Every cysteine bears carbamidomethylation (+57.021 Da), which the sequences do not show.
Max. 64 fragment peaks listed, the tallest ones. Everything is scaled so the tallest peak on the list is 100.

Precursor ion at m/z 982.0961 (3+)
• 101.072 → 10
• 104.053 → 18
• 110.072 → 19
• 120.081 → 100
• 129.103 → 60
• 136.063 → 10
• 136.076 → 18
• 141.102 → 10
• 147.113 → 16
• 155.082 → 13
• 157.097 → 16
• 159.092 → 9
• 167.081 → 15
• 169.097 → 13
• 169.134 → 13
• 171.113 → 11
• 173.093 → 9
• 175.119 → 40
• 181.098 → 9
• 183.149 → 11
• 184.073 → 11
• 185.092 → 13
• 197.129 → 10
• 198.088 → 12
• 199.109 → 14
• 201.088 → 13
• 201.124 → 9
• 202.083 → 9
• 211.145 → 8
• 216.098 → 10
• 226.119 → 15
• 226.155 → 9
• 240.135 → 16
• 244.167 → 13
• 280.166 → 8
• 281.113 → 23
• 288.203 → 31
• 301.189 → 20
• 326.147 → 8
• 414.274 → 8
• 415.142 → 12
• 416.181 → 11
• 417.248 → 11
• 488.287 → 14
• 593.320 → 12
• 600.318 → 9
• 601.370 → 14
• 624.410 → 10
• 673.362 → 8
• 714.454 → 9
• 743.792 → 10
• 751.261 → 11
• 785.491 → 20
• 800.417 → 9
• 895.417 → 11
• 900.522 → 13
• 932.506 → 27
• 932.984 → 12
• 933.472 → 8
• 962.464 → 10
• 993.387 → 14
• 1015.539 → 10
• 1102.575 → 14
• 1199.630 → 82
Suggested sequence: T(ph)PSQQELEMTNM(ox)AGMPSDDALLAEIR - 0.35; or TPS(ph)QQELEMTNM(ox)AGMPSDDALLAEIR - 0.35; or TPS(ph)QQELEMTNMAGM(ox)PSDDALLAEIR - 0.15; or TPS(ph)QQELEM(ox)TNMAGMPSDDALLAEIR - 0.10
Observed mass: 2943.266 Da
Ion assignments for the first candidate: 1199.630: y11, 175.119: y1, 288.203: y2, 301.189: y5^2+, 785.491: y7, 104.053: M immonium, 993.387: b8, 488.287: y4, 1102.575: y10, 601.370: y5, 900.522: y8, 415.142: internal PSDD, 751.261: b6, 417.248: y3, 895.417: b8-H3PO4, 101.072: Q immonium, 1015.539: y9, 181.098: b2-H3PO4, 714.454: y6, 600.318: y11^2+

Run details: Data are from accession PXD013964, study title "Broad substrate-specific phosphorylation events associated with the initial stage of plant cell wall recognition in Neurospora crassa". Sample species: Neurospora crassa. The sample: strain: FGSC 2489; genotype: wild type; medium: Vogel's salts, pre-grown on 2% sucrose; treatment: no carbon; time: 1 hour; extract: IMAC phosphopeptide enrichment. The instrument in this experiment was Q Exactive.